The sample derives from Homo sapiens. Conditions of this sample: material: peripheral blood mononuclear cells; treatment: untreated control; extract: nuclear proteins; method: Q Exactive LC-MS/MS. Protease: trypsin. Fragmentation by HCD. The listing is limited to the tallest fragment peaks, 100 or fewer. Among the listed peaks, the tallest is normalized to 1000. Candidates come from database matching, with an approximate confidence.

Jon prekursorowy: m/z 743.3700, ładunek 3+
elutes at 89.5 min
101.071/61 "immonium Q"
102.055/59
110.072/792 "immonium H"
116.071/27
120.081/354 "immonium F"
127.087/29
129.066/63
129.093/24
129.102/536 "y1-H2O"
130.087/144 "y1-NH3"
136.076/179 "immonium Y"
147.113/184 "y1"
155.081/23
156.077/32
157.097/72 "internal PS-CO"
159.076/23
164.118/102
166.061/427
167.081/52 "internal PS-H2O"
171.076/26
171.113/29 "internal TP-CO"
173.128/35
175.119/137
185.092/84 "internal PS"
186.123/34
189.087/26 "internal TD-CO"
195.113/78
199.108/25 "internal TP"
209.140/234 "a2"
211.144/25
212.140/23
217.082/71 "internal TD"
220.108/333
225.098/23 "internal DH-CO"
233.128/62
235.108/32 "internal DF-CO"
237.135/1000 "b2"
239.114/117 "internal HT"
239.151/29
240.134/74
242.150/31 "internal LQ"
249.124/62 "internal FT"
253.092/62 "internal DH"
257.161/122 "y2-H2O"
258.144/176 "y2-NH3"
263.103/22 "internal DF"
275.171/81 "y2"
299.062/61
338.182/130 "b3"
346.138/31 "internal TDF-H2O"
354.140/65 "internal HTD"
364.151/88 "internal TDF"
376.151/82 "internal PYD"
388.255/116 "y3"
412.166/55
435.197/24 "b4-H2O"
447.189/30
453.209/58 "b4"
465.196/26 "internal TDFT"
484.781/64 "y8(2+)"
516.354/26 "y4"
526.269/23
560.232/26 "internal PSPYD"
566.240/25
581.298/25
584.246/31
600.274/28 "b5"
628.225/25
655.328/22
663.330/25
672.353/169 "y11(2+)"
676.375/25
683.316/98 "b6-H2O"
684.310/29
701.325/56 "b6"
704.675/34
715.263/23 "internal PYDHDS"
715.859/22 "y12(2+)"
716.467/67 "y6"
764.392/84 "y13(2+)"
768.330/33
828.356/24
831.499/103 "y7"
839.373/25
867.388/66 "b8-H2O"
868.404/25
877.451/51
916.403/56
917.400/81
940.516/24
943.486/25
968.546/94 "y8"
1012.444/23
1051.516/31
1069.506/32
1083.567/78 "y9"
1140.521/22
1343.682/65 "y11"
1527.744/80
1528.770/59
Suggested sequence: VHTDFTPSPYDHDSLKLQK (prob. 0.99)
Mods: none
Formula: C100H150N26O32
Calculated monoisotopic mass: 2227.0909 Da
Share of listed intensity explained: 70%
Taxon: Homo sapiens
Stretches of unproven order: V1-H2, P9-Y10, S14-L15